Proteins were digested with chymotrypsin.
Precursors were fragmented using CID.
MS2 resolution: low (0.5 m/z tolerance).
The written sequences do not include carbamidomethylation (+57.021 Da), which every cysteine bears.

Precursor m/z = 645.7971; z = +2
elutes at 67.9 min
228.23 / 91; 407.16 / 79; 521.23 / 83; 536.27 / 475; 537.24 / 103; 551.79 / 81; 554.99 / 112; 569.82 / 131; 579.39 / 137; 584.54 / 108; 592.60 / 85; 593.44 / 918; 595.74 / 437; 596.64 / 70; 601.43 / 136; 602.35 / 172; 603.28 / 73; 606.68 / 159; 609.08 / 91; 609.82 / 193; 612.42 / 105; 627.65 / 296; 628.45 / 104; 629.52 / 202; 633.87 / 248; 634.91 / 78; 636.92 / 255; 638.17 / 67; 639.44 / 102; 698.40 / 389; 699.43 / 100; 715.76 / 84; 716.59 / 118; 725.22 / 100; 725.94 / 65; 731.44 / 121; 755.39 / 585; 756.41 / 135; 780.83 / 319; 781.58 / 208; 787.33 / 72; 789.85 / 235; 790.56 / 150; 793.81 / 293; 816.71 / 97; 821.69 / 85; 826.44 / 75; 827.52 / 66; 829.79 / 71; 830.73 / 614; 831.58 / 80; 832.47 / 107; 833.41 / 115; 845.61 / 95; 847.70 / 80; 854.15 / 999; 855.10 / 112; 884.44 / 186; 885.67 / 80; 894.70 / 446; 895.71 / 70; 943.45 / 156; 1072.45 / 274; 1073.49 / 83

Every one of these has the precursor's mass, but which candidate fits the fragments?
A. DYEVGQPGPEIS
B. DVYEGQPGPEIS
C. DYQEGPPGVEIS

C

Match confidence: 99%
Marked peaks: 593.44: b5, 755.39: y8, 536.27: b4, 698.40: y7, 1072.45: b10, 636.92: precursor-H2O++, 884.44: y9, 943.45: b9, 601.43: y6, 756.41: y8 13C, 537.24: b4 13C, 699.43: y7 13C, 1073.49: b10 13C, 407.16: b3, 826.44: b8-H2O, 787.33: b7